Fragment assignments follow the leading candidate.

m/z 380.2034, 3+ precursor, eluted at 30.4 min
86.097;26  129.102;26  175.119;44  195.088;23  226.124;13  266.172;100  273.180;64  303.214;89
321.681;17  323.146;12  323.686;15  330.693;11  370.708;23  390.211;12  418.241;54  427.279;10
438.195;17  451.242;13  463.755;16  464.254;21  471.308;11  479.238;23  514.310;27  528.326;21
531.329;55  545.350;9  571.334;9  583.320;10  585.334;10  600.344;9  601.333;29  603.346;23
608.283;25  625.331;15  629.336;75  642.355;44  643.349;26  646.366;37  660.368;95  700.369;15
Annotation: 175.119 -> y1+ +R, 303.214 -> y2+ +K, 418.241 -> y3+ +D, 531.329 -> y4+ +L, 660.368 -> y5+ +E, 195.088 -> b2+ +GH, 323.146 -> b3+ +Q, 479.238 -> b5+ +GV, 608.283 -> b6+ +E, 642.355 -> y5-H2O+, 321.681 -> y5-H2O++, 463.755 -> y8-H2O++, 464.254 -> y8-NH3++, 451.242 -> a5+, 86.097 -> imm(L/I)
Call: GHQGVELDKR [very strong, 99%]
Modifications: none; Elemental formula: C47H79N17O16; Precursor error: -0.6 ppm; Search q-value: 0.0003; Protein: Dentin sialophosphoprotein (Dspp, P97399); Protein's organism: Mus musculus; Observed mass: 1137.588 Da; Peptide ends: one end was not made by the enzyme

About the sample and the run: The sample was prepared from Mus musculus. Sample details: strain: CBB6F1; material: mandible (dentary); genotype: wild type; treatment: post-mortem at 21 °C; time: 24 h post-mortem. Protease used: trypsin. The spectra were recorded on Q Exactive.